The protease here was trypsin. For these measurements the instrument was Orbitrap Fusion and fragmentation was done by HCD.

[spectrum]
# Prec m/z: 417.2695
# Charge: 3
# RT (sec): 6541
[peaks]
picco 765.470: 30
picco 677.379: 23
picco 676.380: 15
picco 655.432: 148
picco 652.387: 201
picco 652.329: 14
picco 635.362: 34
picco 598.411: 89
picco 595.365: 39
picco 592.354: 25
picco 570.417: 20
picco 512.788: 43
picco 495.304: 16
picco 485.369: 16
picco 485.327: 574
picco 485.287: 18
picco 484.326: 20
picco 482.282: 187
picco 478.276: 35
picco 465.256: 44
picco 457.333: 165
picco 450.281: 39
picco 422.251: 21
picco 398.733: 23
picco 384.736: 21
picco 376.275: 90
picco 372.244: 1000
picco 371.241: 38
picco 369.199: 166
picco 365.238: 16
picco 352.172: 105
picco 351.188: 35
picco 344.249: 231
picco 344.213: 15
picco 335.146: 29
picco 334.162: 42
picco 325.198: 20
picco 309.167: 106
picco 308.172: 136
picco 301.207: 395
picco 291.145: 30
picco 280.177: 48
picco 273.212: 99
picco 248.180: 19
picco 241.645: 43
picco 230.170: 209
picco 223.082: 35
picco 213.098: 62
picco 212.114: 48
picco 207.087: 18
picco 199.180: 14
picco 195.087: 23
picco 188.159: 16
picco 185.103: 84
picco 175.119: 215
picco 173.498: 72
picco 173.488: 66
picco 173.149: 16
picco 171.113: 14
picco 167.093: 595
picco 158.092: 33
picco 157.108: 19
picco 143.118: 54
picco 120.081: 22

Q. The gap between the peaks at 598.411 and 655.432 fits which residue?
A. For a gap of 57.021, the match is glycine (G), with residue mass 57.021.

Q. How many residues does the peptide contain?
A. A total of 9 residues.

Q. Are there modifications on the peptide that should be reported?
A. Yes, this peptide carries a TMT 6/10/11-plex tag on the N-terminus and carbamidomethylation on H8.

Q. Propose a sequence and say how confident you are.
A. [+229.1629]-AALLGLLH[+57.0215]R (confidence 0.90)

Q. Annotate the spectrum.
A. 143.118: internal-LG-28, 157.108: y1-18, 158.092: y1-17, 171.113: internal-LG, 175.119: y1, 185.103: y2(2+), 230.170: cleaved tag, 241.645: y3(2+), 273.212: a1, 280.177: internal-LH[+57.0215]-28, 301.207: b1, 308.172: internal-LH[+57.0215], 344.249: a2, 351.188: y2-18, 352.172: y2-17, 369.199: y2, 372.244: b2, 457.333: a3, 465.256: y3-17, 478.276: internal-GLLH[+57.0215], 482.282: y3, 485.327: b3, 570.417: a4, 595.365: y4, 598.411: b4, 635.362: y5-17, 652.387: y5, 655.432: b5, 765.470: y6

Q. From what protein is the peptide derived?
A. Trifunctional enzyme subunit beta, mitochondrial (HADHB, A0A8D1ME30), residues 119 to 127; it is shared, with other genes numbering 1.

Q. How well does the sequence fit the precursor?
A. The calculated m/z equals 417.2696; accordingly, the error equals -0.2 ppm.

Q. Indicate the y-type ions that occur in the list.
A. y1, y2, y3, y4, y5 and y6.

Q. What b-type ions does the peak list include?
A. b1, b2, b3, b4 and b5.